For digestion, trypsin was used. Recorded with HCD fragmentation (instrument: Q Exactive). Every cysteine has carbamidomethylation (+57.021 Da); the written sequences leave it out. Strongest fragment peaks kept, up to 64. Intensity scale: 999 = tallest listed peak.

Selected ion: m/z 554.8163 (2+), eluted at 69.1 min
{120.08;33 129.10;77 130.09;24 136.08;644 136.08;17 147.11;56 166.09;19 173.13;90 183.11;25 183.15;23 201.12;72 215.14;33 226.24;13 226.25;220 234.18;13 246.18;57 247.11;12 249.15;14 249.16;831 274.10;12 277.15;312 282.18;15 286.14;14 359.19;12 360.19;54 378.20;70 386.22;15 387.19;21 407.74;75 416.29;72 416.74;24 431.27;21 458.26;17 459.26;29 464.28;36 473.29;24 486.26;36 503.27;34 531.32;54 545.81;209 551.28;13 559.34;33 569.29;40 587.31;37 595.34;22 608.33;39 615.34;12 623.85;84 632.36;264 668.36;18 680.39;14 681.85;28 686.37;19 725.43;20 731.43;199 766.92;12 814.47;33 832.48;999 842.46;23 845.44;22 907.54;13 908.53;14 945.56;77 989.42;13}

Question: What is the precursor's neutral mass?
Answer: 1107.618 Da, where the mass equals 2 times (m/z − 1.00728).

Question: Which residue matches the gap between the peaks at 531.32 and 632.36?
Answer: They sit 101.04 apart, and that matches threonine (T) (residue mass 101.05).

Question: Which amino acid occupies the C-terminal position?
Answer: Lysine, symbol K.

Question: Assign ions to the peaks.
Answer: y1+ +K at 147.11, y2+ +V at 246.18, y4+ +GL at 416.29, y5+ +D at 531.32, y6+ +T at 632.36, y7+ +V at 731.43, y8+ +T at 832.48, y8++ at 416.74, y9+ +L at 945.56, y9++ at 473.29, b2+ +YL at 277.15, b3+ +T at 378.20, y1-H2O+ at 129.10, y1-NH3+ at 130.09, y8-H2O+ at 814.47, y8-H2O++ at 407.74, y9-H2O++ at 464.28, b3-H2O+ at 360.19, b4-H2O+ at 459.26, b8-H2O+ at 845.44, a2+ at 249.16, precursor-H2O++ at 545.81, internal TV-CO at 173.13, internal TV-H2O at 183.11, internal TV at 201.12, internal LT at 215.14, internal TDG at 274.10, internal DGL at 286.14, internal TDGL at 387.19, imm(Y) at 136.08

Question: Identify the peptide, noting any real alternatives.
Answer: YLTVTDGLVK (99%)

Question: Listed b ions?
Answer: b2 and b3.